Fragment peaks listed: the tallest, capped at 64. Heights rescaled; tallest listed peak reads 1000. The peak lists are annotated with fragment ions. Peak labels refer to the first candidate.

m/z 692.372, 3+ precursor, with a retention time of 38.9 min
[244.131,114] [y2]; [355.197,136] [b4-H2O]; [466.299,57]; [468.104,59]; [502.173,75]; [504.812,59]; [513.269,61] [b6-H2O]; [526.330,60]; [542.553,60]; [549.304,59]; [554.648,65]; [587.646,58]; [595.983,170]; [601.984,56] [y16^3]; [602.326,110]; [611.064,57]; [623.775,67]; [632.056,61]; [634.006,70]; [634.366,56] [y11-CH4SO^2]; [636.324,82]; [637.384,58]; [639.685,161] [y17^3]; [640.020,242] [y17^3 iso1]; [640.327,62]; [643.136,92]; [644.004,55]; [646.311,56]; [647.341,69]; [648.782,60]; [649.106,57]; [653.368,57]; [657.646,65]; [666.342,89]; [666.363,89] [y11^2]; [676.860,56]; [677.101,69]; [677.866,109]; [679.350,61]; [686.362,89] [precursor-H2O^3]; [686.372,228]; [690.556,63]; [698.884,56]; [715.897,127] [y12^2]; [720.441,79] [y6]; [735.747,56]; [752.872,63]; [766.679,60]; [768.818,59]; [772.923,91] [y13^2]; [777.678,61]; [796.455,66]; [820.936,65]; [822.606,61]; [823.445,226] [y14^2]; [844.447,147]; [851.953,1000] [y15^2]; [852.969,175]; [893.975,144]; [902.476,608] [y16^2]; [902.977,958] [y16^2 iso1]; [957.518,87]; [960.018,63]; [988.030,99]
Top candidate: TGLTGTNVM(+15.99)DVHLLILHPQ (highly likely)
Theoretical neutral mass: 2074.0881 Da
Bonds covered: 9 of 18
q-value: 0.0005
Order taken from the database: T1-G2, M9-L13, L14-H17, P18-Q19

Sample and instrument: The biological source of the sample is Mus musculus. Conditions of this sample: material: liver; extract: endogenous peptide extract. The peptides were analyzed without enzymatic digestion. The mass spectrometer used for acquisition was timsTOF HT.